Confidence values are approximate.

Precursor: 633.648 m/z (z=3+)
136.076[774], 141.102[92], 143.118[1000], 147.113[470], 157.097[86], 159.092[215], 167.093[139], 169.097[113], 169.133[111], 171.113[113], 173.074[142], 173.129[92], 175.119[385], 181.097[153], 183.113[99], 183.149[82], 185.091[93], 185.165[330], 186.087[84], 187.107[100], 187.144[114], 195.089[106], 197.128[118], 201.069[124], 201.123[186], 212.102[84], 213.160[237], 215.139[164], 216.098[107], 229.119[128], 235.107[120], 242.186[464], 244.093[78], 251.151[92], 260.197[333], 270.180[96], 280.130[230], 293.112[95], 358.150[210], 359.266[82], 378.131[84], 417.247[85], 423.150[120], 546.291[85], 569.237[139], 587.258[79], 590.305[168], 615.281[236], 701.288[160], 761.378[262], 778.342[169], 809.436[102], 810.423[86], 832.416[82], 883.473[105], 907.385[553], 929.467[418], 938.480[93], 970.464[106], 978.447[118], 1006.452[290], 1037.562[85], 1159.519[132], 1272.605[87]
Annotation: y1 +R = 175.119 | y3 +IE = 417.247 | y4 +E = 546.291 | y6 +SQ = 761.378 | y7 +A = 832.416 | y8 +P = 929.467 | y10 +DD = 1159.519 | y11 +L = 1272.605 | b1 +[Carbamidomethyl]-I = 171.113 | b2 +V = 270.180 | b8 = 970.464 | a1 = 143.118 | a2 = 242.186 | int(YGH) = 358.150 | imm. Y = 136.076
Sequences that fit:
1. [Carbamidomethyl]-IVYGHLDDPASQEIER, 0.70
2. IVYGH[Carbamidomethyl]LDDPASQEIER, 0.15
Source protein: Aconitate hydratase, mitochondrial (ACO2, Q99798); Taxon: Homo sapiens; Measured neutral mass: 1897.922 Da

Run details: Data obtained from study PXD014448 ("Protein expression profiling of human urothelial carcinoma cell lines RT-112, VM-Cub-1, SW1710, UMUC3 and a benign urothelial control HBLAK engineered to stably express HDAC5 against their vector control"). Organism(s): Homo sapiens. Sample conditions: strain: RT-112; material: cultured cells; genotype: HDAC5 overexpression (lentiviral); health: urothelial carcinoma; medium: DMEM GlutaMAX with 10% fetal calf serum. Digestion enzyme: trypsin. For these measurements the instrument was Q Exactive and fragmentation was done by HCD.